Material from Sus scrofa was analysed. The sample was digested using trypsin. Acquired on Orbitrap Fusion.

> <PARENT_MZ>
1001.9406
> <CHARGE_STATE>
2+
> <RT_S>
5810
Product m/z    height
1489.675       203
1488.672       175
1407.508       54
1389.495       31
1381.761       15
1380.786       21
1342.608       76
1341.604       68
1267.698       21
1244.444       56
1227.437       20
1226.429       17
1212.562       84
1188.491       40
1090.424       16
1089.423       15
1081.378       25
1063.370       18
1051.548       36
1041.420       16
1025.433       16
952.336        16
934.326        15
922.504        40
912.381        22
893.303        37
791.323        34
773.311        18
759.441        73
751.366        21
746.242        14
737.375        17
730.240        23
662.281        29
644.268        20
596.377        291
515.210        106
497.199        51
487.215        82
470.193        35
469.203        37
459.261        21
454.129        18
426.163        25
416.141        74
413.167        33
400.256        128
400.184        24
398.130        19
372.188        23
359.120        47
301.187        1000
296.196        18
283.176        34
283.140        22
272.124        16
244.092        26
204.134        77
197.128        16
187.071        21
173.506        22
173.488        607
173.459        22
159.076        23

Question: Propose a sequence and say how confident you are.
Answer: DAGDGVFEC[Carboxymethyl]EYYPVVPGK
Confidence in the match: 0.99
Next best: none found

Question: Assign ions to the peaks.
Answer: 301.187 = y3 | 596.377 = y6 | 1489.675 = y12 M+1 | 1488.672 = y12 | 400.256 = y4 | 515.210 = b6 | 1212.562 = y10 | 487.215 = a6 | 204.134 = y2 | 1342.608 = y11 M+1 | 416.141 = b5 | 759.441 = y7 | 1341.604 = y11 | 1244.444 = b11 | 1407.508 = b12 | 497.199 = b6-H2O | 359.120 = b4 | 922.504 = y8 | 1051.548 = y9 | 283.176 = y3-H2O | 791.323 = b8 | 1389.495 = b12-H2O | 662.281 = b7 | 244.092 = b3 | 1081.378 = b10 | 159.076 = a2 | 187.071 = b2 | 459.261 = internal-YPVV | 1227.437 = b11-H2O M+1 | 644.268 = b7-H2O | 398.130 = b5-H2O | 773.311 = b8-H2O | 454.129 = internal-C[Carboxymethyl]EY | 296.196 = internal-PVV | 1063.370 = b10-H2O | 1226.429 = b11-H2O | 197.128 = internal-PV | 952.336 = b9 | 272.124 = internal-DGV | 934.326 = b9-H2O